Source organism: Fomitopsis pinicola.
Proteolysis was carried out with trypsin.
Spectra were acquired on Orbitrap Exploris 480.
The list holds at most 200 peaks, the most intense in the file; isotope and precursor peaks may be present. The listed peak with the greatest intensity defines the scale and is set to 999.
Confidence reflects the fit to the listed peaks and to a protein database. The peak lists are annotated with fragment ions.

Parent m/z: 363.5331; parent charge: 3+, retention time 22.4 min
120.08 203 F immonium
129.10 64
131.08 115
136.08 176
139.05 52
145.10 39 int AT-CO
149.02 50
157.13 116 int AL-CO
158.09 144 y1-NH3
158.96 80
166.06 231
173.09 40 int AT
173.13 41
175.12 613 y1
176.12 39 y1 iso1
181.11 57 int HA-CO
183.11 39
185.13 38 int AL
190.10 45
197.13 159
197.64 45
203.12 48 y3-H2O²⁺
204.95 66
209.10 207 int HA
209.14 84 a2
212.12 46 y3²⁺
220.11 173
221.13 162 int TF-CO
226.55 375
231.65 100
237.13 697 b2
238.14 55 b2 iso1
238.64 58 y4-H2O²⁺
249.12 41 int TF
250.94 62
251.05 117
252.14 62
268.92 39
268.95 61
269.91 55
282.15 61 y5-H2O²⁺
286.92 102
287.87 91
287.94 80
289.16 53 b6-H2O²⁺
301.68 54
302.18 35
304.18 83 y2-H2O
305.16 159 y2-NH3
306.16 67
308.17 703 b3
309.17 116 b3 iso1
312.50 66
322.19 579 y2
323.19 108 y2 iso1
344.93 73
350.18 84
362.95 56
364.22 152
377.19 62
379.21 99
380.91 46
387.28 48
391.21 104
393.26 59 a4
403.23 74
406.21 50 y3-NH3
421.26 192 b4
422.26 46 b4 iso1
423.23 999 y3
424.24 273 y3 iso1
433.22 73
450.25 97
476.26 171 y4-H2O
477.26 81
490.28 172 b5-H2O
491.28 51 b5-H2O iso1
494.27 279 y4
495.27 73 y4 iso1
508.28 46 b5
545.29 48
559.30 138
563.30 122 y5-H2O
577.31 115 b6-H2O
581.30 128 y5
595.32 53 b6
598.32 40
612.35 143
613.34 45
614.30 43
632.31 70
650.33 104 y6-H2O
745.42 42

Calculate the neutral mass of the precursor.
Neutral mass: 1087.577 Da; formula: (m/z − 1.00728) × 3.

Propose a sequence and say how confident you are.
VHALSSATFR
Confidence: almost certain, 99%